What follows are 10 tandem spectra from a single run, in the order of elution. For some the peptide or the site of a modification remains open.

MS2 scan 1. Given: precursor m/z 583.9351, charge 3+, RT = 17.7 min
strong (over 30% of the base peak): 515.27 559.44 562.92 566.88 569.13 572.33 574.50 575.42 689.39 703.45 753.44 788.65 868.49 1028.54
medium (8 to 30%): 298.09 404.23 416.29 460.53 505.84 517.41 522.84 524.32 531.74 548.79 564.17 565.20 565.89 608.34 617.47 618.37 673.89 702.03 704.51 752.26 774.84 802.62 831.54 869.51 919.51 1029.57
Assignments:
404.23 y3
416.29 y7(2+)
460.53 b9(2+)
515.27 b10-18(2+)
517.41 y4
524.32 b10(2+)
566.88 y10(2+)
608.34 b12-18(2+)
617.47 b12(2+)
618.37 b6
673.89 b13(2+)
689.39 b7
703.45 y6
704.51 y6+i
788.65 y14(2+)
802.62 b15(2+)
831.54 y7
919.51 b9
Match: SSSRAEAN[+0.9840]DQDAIQEK, 95%
Modified residues: deamidation on N8 | Molecular formula: C68H112N22O32 | Mass error: +1.2 ppm

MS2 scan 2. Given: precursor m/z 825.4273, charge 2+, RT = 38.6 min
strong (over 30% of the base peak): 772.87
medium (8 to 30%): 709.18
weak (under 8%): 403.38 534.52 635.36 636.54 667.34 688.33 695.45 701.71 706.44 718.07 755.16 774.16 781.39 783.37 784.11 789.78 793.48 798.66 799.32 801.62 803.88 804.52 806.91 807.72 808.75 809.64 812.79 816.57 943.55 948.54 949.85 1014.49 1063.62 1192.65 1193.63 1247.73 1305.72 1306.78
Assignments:
635.36 y5
636.54 y5+i
706.44 y6
709.18 y12-17(2+)
772.87 y13-18(2+)
801.62 y7-18
943.55 b8
948.54 y8
1014.49 b9
1063.62 y9
1192.65 y10
1193.63 y10+i
1305.72 y11
1306.78 y11+i
Match: SKQLEDELATMQKK isolated at M+1, 75% or SKQ[+0.9840]LEDELATMQKK, 10%

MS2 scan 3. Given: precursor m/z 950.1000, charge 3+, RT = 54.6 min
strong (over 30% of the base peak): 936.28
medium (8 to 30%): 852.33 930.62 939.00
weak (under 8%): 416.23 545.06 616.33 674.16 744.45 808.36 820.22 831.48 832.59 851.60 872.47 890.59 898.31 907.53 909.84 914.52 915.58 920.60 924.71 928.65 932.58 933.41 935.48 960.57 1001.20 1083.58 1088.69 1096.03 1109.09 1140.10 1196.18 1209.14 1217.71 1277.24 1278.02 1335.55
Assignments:
416.23 y3
616.33 y5
674.16 y11(2+)
744.45 y6
820.22 y13(2+)
831.48 y7
832.59 y7+i
935.48 b7-18
960.57 y8
1088.69 y9
1217.71 y10
1277.24 y20(2+)
Match: [+43.0058]-HDC[+57.0215]DLLREQYEEEQESKAELQR, 85% or anything else, 15%
Modified residues: carbamylation on the N-terminus and carbamidomethylation on C3 | Molecular formula: C116H182N36O46S | Mass error: +1.8 ppm

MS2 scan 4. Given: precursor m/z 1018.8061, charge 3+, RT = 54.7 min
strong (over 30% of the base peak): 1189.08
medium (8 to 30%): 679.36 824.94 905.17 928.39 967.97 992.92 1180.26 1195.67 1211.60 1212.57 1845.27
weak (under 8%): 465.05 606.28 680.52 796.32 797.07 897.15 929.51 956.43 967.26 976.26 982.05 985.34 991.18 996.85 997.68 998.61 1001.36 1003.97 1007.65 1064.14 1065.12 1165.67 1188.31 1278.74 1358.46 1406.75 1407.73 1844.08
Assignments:
606.28 y13(2+)
679.36 b8
680.52 b8+i
796.32 y17(2+)
824.94 y18(2+)
928.39 y10
929.51 y10+i
982.05 y21-18(2+)
1064.14 b23(2+)
1211.60 y13
1278.74 b14
1406.75 b15
1407.73 b15+i
1844.08 b20
1845.27 b20+i
Match: GLP[+15.9949]GPP[+15.9949]GAP[+15.9949]GPQGFQGPPGEPGEP[+15.9949]GGSGPMGPR, 30% or anything else, 70%

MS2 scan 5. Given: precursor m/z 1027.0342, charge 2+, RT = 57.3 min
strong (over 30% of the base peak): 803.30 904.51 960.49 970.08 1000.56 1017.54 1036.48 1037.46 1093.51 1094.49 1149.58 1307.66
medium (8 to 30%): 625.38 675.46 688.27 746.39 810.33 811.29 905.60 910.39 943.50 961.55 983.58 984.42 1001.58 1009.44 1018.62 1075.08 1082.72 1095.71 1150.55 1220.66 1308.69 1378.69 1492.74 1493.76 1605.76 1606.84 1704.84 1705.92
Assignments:
625.38 y5
675.46 b5
746.39 b6
803.30 y15(2+)
810.33 y7
904.51 b8
905.60 b8+i
1000.56 b9-17
1001.58 b9-17+i
1017.54 b9
1018.62 b9+i
1036.48 y9
1037.46 y9+i
1149.58 y10
1150.55 y10+i
1220.66 y11
1307.66 y12
1308.69 y12+i
1378.69 y13
1492.74 y14
1493.76 y14+i
1605.76 y15
1606.84 y15+i
1704.84 y16 or b15
Match: YK[+57.0215]VLNASAIPEGQYIDSK, 35% or [+57.0215]-YKVLNASAIPEGQYIDSK, 35% or anything else, 30%
The fragments leave the site open.

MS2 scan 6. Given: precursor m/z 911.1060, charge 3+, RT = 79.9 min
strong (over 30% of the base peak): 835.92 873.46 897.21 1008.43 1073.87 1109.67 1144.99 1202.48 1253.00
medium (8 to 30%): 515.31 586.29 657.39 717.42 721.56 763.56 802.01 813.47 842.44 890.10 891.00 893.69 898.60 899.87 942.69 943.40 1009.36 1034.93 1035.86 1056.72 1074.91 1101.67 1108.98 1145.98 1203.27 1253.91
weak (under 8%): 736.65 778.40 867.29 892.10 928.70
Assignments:
515.31 b5
586.29 b6
657.39 y11(2+)
717.42 b7
721.56 y12(2+)
763.56 y20(3+)
778.40 y13(2+)
802.01 y21(3+)
813.47 y7
842.44 y14(2+)
867.29 y23-18(3+)
873.46 y23(3+)
893.69 b16-18(2+)
928.70 y8
942.69 y16(2+)
1008.43 y17(2+)
1056.72 y9
1073.87 y18(2+)
1108.98 y19(2+)
1144.99 y20(2+)
1202.48 y21(2+)
1253.00 y22(2+)
Match: [+43.0058]-AITDAAMMAEELKKEQDTSAHLER, 80% or anything else, 20%

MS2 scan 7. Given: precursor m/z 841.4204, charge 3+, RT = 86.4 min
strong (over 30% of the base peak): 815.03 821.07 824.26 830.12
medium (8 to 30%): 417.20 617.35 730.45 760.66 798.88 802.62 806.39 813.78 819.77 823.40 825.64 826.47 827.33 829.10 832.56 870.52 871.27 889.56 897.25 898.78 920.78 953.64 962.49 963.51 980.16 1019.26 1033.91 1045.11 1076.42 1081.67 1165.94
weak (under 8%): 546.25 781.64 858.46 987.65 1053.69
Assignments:
417.20 y4
546.25 y5
617.35 y6
730.45 y7
824.26 b14-18(2+) or b14-17(2+)
858.46 y8
889.56 y16-18(2+)
897.25 b15(2+)
898.78 y16(2+)
953.64 b16(2+) or y17-18(2+)
962.49 y17(2+)
980.16 b17-18(2+)
987.65 y9
1019.26 y18(2+)
1053.69 b18(2+)
1076.42 y19(2+)
Match: ENKNLQQEISDLTEQIAEGGKR with a sodium ion in place of a proton (+21.982 Da) (unlocalised), 90%

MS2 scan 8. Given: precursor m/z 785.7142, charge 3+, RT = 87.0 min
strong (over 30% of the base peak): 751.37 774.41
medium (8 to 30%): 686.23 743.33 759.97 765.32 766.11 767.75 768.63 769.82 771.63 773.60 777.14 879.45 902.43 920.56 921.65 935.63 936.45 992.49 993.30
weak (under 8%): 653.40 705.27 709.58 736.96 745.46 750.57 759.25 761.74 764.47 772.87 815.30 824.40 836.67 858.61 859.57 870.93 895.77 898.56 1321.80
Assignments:
686.23 y13(2+)
750.57 y14(2+)
759.97 b13-18(2+)
824.40 b14-18(2+)
902.43 y9-18
920.56 y9
935.63 y17(2+)
992.49 y18(2+)
Match: ENKNLQEEISDLTEQLGSTGK, carrying a sodium ion in place of a proton (+21.982 Da) at an undetermined site, 40% or anything else, 60%

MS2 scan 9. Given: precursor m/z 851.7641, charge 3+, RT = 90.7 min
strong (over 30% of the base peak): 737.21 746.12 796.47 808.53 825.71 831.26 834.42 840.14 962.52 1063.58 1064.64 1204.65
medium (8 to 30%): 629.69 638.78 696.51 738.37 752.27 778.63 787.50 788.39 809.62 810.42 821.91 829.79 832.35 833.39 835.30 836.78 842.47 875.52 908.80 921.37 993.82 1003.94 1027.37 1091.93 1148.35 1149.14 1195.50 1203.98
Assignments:
638.78 b10(2+)
696.51 b11(2+)
737.21 y18(3+) or b12-18(2+)
746.12 b12(2+)
787.50 b13-18(2+)
788.39 b6-18
796.47 b13(2+)
840.14 b14(2+)
875.52 y7
962.52 y8
1027.37 b17(2+)
1063.58 y9
1064.64 y9+i
Match: EKSEFK[+57.0215]LELDDVTSNMEQIIK, 10% or EKSEFKLELD[+57.0215]DVTSNMEQIIK, 10% or EKSE[+57.0215]FKLELDDVTSNMEQIIK, 5% or [+57.0215]-EKSEFKLELDDVTSNMEQIIK, 5% or anything else, 70%
The fragments leave the site open.

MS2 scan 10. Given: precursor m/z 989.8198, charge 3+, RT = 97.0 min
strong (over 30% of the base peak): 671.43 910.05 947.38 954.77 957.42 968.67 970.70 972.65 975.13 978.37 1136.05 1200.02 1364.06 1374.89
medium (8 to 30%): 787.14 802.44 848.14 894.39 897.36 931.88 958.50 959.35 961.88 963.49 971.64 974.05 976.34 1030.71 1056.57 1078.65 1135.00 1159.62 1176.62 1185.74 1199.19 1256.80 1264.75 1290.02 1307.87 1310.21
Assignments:
947.38 y25(3+) or b17-18(2+)
957.42 y17(2+)
1056.57 y9
1078.65 y19(2+)
1135.00 y20(2+)
1185.74 y10
1199.19 y21(2+)
1256.80 y11
1364.06 y24(2+)
Match: QLEAEKLELQSALEEAEASLEH[+57.0215]EEGK, 10% or QLEAEKLELQSALEEAEASLEHEE[+57.0215]GK, 10% or QLEAEKLELQSALEEAEASLE[+57.0215]HEEGK, 5% or QLEAEKLELQSALEEAEASLEHE[+57.0215]EGK, 5% or anything else, 70%
The fragments leave the site open.

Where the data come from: organism=Mus musculus. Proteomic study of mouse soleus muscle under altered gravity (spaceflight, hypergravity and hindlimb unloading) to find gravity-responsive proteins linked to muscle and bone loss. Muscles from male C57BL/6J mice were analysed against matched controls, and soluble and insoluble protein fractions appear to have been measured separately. Sample conditions: strain: C57BL/6J; material: soleus muscle; treatment: hindlimb unloading. Protein cleavage by trypsin. Measured on LTQ Orbitrap Elite. Fragments were measured at unit resolution, so match them within 0.5 m/z.